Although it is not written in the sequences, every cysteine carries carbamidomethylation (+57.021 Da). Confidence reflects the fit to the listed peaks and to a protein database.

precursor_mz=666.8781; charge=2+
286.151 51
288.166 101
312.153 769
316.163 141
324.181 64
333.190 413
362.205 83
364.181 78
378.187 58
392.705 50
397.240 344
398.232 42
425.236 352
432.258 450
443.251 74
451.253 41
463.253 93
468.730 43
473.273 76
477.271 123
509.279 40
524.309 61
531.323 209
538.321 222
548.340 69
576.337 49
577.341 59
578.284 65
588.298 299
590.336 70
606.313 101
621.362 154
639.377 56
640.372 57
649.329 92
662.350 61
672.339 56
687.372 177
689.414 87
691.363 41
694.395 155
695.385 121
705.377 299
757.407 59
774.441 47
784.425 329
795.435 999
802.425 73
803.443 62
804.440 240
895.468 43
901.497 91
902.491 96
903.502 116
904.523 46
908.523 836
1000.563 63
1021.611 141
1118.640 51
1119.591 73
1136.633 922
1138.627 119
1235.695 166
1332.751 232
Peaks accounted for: y2 +WK at 333.190; y3 +V at 432.258; y4 +V at 531.323; y5 +Y at 694.395; y6 +T at 795.435; y7 +L at 908.523; y8 +I at 1021.611; y9 +D at 1136.633; y10 +V at 1235.695; b3 +PVD at 312.153; b4 +I at 425.236; b5 +L at 538.321; b6 +T at 639.377; b7 +Y at 802.425; b8 +V at 901.497; b9 +V at 1000.563; y2-NH3 at 316.163; y9-NH3 at 1119.591; b6-H2O at 621.362; b7-H2O at 784.425; a4 at 397.240; prec at 1332.751; internal VW at 286.151; internal YVV at 362.205; internal TYVV at 463.253; internal LTYV at 477.271
Proposed sequence: PVDILTYVVWK
Posterior probability: 0.99
Formula: C66H101N13O16 | Monoisotopic mass: 1331.7489 Da | Mass error: -5.5 ppm | Intensity explained: 69% | Cleavages seen: 9 of 10 | Organism: Mus musculus | Measured neutral mass: 1331.742 Da | Order not fixed by the main ion series: W10-K11

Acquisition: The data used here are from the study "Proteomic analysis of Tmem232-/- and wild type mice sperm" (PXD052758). Sample: Mus musculus. The sample: material: sperm from caudal epididymis; time: 8 weeks old; multiplexed genotypes: Tmem232 knockout and wild type. The protease used was trypsin. Mass spectrometer: timsTOF Pro. The peak lists were processed by MaxQuant, which moves fragments of known charge to their 1+ m/z.